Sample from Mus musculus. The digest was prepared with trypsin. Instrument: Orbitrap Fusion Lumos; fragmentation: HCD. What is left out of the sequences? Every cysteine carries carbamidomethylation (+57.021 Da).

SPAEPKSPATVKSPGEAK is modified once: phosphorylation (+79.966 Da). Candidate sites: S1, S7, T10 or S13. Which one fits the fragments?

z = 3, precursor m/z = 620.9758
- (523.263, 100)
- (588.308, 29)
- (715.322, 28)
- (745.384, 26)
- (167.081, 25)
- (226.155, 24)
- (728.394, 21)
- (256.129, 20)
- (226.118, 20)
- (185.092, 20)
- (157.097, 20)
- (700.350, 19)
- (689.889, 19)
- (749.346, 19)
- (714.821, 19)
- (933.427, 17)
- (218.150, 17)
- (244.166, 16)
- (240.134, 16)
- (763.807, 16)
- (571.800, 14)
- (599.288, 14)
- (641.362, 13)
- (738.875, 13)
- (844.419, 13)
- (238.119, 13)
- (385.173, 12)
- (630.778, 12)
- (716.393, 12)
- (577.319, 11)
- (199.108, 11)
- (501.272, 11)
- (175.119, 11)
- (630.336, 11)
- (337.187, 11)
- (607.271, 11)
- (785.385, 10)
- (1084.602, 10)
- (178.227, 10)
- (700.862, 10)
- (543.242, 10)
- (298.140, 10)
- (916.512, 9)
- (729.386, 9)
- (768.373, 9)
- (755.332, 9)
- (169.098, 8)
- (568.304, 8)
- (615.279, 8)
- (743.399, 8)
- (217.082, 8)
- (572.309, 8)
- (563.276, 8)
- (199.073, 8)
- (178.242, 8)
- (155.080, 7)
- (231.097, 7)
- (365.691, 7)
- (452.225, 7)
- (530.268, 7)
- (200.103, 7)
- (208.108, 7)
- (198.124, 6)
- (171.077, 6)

S7, not T10, is consistent with y9 at 916.512 and y11 at 1084.602. Fits S7, not S1: b2 at 185.092, b3 at 256.129 and y14++ at 738.875. Agreement with y7 at 716.393, y9 at 916.512 and y11 at 1084.602 is found for S7 but not for S13. SPAEPKS(ph)PATVKSPGEAK, with S7 as the site.

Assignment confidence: 0.99
Peak annotations:
y2 218.150
y5 501.272
y6 588.308
y7 716.393
y9 916.512
y11 1084.602
y14++ 738.875
b2 185.092
b3 256.129
b4 385.173
y12-H3PO4++ 577.319
y13-H3PO4++ 641.362
y14-H3PO4++ 689.889
b2-H2O 167.081
b3-H2O 238.119
b15-NH3++ 749.346
a2 157.097
int PAE 298.140